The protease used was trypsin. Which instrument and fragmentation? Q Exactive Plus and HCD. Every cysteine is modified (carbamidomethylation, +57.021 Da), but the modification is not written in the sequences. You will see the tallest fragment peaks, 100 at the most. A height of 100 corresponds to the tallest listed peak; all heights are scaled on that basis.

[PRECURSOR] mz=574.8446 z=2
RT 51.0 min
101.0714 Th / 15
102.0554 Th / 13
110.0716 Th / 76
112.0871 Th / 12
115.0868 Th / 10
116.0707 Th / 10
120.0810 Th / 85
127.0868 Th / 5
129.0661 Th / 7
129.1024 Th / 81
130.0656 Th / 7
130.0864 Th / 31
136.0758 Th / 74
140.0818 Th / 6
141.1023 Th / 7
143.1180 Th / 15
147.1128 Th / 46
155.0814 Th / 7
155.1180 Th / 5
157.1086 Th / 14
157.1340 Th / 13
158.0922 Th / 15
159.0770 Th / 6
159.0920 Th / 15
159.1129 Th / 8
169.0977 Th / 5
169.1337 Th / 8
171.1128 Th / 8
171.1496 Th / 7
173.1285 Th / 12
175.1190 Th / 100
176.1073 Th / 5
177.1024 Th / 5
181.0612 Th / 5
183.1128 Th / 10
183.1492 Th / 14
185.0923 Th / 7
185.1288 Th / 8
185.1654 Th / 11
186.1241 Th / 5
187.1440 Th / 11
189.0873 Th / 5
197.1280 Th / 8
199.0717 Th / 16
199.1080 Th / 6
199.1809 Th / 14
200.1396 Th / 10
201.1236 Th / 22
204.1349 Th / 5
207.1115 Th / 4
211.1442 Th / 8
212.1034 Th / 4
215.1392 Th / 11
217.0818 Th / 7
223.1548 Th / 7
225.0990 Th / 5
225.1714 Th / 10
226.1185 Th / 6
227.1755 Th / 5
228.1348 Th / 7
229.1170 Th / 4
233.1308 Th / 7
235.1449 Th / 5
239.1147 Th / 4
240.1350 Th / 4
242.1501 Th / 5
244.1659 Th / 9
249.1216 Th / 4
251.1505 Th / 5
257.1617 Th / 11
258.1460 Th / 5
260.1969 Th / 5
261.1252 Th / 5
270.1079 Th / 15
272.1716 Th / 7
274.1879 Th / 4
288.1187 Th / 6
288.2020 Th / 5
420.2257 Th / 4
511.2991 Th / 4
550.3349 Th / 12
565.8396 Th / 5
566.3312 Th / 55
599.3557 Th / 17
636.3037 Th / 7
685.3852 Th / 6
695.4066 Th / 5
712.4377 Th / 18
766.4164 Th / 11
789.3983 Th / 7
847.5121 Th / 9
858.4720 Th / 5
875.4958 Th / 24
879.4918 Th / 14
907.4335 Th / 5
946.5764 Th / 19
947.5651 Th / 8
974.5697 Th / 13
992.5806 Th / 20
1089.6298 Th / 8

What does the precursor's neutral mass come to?
Applying (m/z − 1.00728) × 2 yields 1147.675 Da.

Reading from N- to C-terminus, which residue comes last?
R, arginine.

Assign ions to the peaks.
102.0554 imm(E); 112.0871 imm(R-NH3); 136.0758 imm(Y); 157.1086 y1-H2O; 158.0922 y1-NH3; 175.1190 y1; 257.1617 y2-NH3; 274.1879 y2; 420.2257 y3-NH3; 550.3349 y4; 565.8396 precursor-H2O++; 566.3312 precursor-NH3++; 599.3557 b5; 695.4066 b6-NH3; 712.4377 b6; 766.4164 y6; 858.4720 b7-NH3; 875.4958 b7; 879.4918 y7; 946.5764 a8; 974.5697 b8; 992.5806 y8

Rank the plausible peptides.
{"RLISELYVR": "firm"}

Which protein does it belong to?
Cytochrome c oxidase assembly protein COX18, mitochondrial (COX18, Q8N8Q8), residues 154 to 162.

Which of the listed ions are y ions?
y1, y2, y4, y6, y7 and y8.